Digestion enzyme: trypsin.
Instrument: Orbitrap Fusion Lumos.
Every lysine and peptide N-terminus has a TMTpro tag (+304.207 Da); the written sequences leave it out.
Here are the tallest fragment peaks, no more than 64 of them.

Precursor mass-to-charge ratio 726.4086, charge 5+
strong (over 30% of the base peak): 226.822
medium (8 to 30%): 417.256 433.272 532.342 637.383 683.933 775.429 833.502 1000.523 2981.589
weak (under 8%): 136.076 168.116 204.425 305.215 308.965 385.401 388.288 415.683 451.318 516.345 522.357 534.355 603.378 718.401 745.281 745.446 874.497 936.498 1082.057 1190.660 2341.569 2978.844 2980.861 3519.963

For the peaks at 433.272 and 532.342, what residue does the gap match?
gap=99.070; residue=valine (V); residue mass=99.068

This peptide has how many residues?
Peptide length = 25 residues.

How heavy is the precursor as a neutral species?
With 1.00728 as the proton mass, (m/z − 1.00728) × 5 = 3627.007 Da.

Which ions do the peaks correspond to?
- y1 +K, 451.318
- y2 +A, 522.357
- y3 +D, 637.383
- y5 +PV, 833.502
- y5 2+, 417.256
- y7 2+ +TK, 683.933
- b1 +Q, 433.272
- b2 +V, 532.342
- b3 +A, 603.378
- b4 +N(+0.98), 718.401
- b5 +G, 775.429
- b6 +V, 874.497
- b15 2+, 936.498
- b16 2+ +Q, 1000.523
- b17 2+ +Y, 1082.057
- int(TK-H2O), 516.345
- int(TK), 534.355
- Imm-Y, 136.076
- whole tag, 305.215

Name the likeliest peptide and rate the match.
QVAN(+0.98)GVVDAFVHTVEQYVTKPVDAK 0.99